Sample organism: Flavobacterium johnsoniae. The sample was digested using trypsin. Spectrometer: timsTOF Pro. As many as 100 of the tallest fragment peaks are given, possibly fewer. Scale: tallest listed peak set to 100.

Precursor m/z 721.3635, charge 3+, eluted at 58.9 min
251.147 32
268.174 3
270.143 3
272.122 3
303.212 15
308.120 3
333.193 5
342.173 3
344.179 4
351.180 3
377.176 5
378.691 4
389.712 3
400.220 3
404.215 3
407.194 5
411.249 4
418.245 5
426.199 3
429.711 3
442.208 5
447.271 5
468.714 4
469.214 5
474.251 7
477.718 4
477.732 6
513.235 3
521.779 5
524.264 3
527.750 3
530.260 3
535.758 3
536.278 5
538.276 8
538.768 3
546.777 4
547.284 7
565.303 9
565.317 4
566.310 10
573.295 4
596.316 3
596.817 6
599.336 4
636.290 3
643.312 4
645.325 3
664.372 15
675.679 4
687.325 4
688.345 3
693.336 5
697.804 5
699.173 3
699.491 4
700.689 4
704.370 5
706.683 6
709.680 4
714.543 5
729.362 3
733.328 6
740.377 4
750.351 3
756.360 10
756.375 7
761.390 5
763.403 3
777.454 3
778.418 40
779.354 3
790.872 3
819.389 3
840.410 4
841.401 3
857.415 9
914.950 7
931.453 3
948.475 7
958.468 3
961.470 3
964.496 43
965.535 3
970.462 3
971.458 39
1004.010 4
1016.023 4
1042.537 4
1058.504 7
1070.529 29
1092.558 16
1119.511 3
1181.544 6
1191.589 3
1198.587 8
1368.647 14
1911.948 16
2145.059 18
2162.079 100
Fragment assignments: 251.147 b2, 272.122 internal T[Dehydrated]ST, 303.212 y2, 378.691 b7++, 389.712 y6++, 418.245 y3, 477.718 b9-NH3++, 535.758 b10++, 538.276 y8-NH3++, 546.777 y8++, 565.303 y4, 596.316 y9++, 664.372 y5, 675.679 y17+++, 756.375 b7, 761.390 y6-NH3, 778.418 y6, 790.872 b14-NH3++, 857.415 b8, 914.950 y15++, 964.496 y7, 971.458 b9, 1004.010 y17-H2O++, 1070.529 b10, 1092.558 y8, 1181.544 b11-NH3, 1198.587 b11, 1911.948 y16, 2162.079 parent
Best candidate: HLT[Dehydrated]STYATNVQWNVFDKR
Confidence: 0.80
Precursor neutral mass: 2161.069 Da